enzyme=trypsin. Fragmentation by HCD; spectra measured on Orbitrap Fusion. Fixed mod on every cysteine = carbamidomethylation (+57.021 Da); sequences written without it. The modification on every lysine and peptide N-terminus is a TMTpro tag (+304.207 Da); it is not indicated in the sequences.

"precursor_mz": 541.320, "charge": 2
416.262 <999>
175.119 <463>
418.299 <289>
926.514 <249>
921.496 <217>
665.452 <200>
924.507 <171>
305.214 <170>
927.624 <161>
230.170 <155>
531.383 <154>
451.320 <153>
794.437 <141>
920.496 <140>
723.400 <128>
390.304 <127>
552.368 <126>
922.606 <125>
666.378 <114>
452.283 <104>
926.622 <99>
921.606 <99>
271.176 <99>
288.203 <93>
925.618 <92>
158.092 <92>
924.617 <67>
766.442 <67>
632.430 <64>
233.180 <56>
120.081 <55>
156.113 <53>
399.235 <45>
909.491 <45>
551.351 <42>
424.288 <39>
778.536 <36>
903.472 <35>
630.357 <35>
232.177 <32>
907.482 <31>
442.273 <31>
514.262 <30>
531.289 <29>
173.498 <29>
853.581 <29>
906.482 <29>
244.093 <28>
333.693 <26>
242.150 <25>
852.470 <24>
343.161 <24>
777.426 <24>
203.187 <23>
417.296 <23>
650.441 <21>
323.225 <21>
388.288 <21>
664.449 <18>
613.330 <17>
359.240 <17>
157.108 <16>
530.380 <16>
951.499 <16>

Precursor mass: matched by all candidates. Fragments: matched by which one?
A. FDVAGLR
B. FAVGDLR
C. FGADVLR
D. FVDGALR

D (FVDGALR).

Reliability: very high
Ion assignments: {"120.08": "immonium F", "157.11": "y1-H2O", "158.09": "y1-NH3", "175.12": "y1", "242.15": "internal GAL", "244.09": "internal DGA", "271.18": "y2-NH3", "288.20": "y2", "305.21": "intact tag", "343.16": "internal VDGA", "359.24": "y3", "399.24": "y4-NH3", "416.26": "y4", "424.29": "a1", "452.28": "b1", "514.26": "y5-NH3", "531.29": "y5", "551.35": "b2", "613.33": "y6-NH3", "630.36": "y6", "666.38": "b3", "723.40": "b4", "766.44": "a5", "794.44": "b5"}